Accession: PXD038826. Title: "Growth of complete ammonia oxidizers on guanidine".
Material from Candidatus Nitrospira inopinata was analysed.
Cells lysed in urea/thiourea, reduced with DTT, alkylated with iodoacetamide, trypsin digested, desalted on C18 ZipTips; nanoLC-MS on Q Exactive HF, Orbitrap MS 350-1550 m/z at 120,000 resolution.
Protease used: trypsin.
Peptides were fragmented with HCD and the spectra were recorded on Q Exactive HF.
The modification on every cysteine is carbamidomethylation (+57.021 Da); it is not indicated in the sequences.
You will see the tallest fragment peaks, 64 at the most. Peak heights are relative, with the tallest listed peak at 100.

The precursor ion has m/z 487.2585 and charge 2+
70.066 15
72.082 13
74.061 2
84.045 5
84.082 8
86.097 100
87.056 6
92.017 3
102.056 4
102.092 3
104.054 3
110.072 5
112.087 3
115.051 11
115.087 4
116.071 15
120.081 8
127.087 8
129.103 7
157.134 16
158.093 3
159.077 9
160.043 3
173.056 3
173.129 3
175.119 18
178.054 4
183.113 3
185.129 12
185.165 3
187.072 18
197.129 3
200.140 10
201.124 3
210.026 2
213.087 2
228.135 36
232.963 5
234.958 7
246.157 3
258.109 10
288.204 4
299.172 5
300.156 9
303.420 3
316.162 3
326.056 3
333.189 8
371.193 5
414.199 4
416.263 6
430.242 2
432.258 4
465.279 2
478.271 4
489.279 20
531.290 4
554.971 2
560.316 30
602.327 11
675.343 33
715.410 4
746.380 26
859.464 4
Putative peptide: (carb)-ALADAGVSAR
ID confidence: 85%
Competing matches: something else [15%]
PTMs: carbamylation on the N-terminus
Formula: C39H68N14O15
Monoisotopic mass: 972.4989 Da
Explained intensity: 70%
Backbone bonds with an ion: 9 of 9
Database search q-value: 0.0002
Taxon: Candidatus Nitrospira
Stretches of unproven order: none
Identified fragments:
y1 175.119
y2 246.157
y3 333.189
y4 432.258
y5 489.279
y6 560.316
y7 675.343
y8 746.380
y9 859.464
b1 115.051
b2 228.135
b3 299.172
b4 414.199
y1-NH3 158.093
y3-NH3 316.162
a1 87.056
a2 200.140
internal LA-CO 157.134
internal SA 159.077
internal LA 185.129
internal AD 187.072
internal ADA 258.109
internal LAD 300.156
internal LADA 371.193
imm. V 72.082
imm. L/I 86.097
imm. R-NH3 112.087